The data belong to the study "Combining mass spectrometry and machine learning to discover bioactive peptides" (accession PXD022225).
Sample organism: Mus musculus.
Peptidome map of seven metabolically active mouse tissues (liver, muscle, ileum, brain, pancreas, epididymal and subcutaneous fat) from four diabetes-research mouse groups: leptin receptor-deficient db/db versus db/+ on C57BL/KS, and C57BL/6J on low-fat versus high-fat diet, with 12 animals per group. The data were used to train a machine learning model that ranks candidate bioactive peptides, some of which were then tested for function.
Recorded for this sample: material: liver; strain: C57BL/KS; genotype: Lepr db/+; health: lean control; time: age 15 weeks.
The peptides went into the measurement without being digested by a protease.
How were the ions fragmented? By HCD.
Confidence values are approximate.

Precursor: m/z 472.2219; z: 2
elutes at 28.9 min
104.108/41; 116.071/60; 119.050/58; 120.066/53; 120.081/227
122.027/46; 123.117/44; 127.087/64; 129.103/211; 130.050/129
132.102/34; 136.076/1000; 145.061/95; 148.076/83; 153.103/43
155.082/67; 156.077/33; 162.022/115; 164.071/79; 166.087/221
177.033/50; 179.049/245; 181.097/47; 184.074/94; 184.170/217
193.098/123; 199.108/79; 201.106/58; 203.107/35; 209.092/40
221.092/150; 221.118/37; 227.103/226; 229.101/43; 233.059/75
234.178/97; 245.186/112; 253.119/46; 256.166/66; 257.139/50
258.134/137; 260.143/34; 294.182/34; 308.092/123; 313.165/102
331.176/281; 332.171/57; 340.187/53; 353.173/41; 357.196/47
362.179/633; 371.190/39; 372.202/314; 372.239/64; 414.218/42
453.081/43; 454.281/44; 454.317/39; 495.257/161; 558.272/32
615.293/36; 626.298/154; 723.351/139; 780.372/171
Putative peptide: YGPMKGGSF
Posterior probability: 99%
Mods: none
Formula: C43H62N10O12S
Error: +2.4 ppm
Matched intensity: 49%
Bond coverage: 6 of 8
Neutral mass: 942.429 Da
Residues the ladder does not order: K5-G7
Peak labels: 136.076 is Imm-Y, 362.179 is y7^2+, 120.081 is Imm-F, 166.087 is y1, 780.372 is y8, 495.257 is y5, 626.298 is y6, 221.092 is b2, 723.351 is y7, 193.098 is a2, 145.061 is GS internal, 148.076 is y1-H2O, 155.082 is GP internal, 127.087 is GP-CO internal, 201.106 is PM-CO internal, 357.196 is PMK internal, 253.119 is y2, 229.101 is PM internal, 414.218 is GPMK internal, 353.173 is y7-H2O^2+, 260.143 is MK internal, 558.272 is PMKGGS internal